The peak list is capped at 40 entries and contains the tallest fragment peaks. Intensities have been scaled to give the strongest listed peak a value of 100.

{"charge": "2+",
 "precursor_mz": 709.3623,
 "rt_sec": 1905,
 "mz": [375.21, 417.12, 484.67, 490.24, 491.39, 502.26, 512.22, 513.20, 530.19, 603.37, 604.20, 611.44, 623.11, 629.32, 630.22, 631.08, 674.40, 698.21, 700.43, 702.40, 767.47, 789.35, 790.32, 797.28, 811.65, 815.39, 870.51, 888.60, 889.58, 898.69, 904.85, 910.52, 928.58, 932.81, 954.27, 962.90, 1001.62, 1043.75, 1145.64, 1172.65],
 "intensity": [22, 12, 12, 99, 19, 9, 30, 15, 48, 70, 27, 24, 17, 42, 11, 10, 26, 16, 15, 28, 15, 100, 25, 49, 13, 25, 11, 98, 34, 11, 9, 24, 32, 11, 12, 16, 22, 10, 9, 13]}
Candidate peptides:
1) TADEIVSVLDEAR - 99%
Modifications: none | Chemical formula: C59H100N16O24 | Calculated monoisotopic mass: 1416.7096 Da | Bonds covered: 8 of 12 | Observed mass: 1416.710 Da | Order not shown by the fragments: T1-E4, A12-R13
Annotation: y3 at 375.21, b4 at 417.12, y4 at 490.24, y4 M+1 at 491.39, a5 at 502.26, b5-H2O at 512.22, b5 at 530.19, y5 at 603.37, y5 M+1 at 604.20, b6 at 629.32, b6 M+1 at 630.22, precursor-H2O++ at 700.43, y6 at 702.40, y7 at 789.35, y7 M+1 at 790.32, b8 at 815.39, y8-H2O at 870.51, y8 at 888.60, y8 M+1 at 889.58, b9-H2O at 910.52, b9 at 928.58, y9 at 1001.62, b11 at 1172.65

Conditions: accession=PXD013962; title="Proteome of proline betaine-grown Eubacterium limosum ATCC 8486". Sample species: Eubacterium limosum. The sample: strain: ATCC 8486; material: cells; medium: defined medium with 50 mM proline betaine; treatment: growth substrate proline betaine. Enzyme used for proteolysis: trypsin. Data acquired on Orbitrap Fusion. Low-resolution MS/MS; allow 0.5 m/z on fragment masses.